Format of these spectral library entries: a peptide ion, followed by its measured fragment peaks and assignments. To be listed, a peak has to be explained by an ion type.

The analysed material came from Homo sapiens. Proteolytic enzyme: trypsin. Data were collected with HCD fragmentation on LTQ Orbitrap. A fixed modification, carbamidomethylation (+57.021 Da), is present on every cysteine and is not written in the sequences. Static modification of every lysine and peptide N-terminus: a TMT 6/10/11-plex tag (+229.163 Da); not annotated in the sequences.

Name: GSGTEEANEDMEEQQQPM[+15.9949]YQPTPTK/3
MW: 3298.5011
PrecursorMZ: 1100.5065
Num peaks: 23
230.170 11 tag ion
245.096 22 int PM[+15.9949]
257.124 10 int QQ
376.276 15 y1
408.158 9 int PM[+15.9949]Y
536.215 18 int QPM[+15.9949]Y
574.375 67 y3
661.334 14 b5
675.423 8 y4
754.464 7 y5-H2O
772.475 100 y5
790.377 15 b6
861.415 18 b7
883.510 17 y6-NH3
900.534 7 y6
975.459 11 b8
1063.597 8 y7
1104.498 12 b9
1219.530 26 b10
1243.693 17 y9-CH4SO
1307.680 10 y9
1479.607 7 b12
1608.641 4 b13
Confidence: 98%